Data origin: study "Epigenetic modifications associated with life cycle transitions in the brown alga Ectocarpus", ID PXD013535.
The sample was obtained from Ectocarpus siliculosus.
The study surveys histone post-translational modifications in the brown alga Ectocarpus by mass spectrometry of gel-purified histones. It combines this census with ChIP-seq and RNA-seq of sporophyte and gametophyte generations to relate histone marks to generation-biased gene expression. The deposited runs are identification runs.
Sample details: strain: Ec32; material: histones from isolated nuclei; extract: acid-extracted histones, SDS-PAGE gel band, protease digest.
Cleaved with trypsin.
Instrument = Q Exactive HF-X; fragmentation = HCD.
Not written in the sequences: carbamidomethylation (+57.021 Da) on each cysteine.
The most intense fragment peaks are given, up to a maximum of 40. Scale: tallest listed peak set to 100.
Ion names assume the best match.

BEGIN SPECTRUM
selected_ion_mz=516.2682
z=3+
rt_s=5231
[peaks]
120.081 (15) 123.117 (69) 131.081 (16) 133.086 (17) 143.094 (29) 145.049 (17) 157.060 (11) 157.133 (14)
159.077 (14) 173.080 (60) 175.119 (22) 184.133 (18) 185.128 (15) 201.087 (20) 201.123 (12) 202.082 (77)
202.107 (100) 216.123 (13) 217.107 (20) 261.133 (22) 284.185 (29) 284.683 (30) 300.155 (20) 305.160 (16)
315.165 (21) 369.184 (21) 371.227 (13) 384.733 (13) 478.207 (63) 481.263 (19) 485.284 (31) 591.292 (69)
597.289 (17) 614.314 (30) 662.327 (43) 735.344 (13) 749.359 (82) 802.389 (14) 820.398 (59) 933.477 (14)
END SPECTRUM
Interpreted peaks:
y(3) 478.207
y(4) 591.292
y(5) 662.327
y(6) 749.359
y(7) 820.398
y(8) 933.477
b(2) 202.082
b(3) 315.165
b(6) 614.314
y(7)-H2O 802.389
b(6)-NH3 597.289
internal AS-CO 131.081
internal IA-CO 157.133
internal AS 159.077
internal IA 185.128
internal AE 201.087
internal AEV 300.155
internal VLAS 371.227
Best candidate: SNIAEVLASALCER(+14.02), leaning; alternatively SNIAEVLASALCE(+14.02)R, doubtful
Too few site-determining ions to place the modification firmly.
Taxon: Ectocarpus siliculosus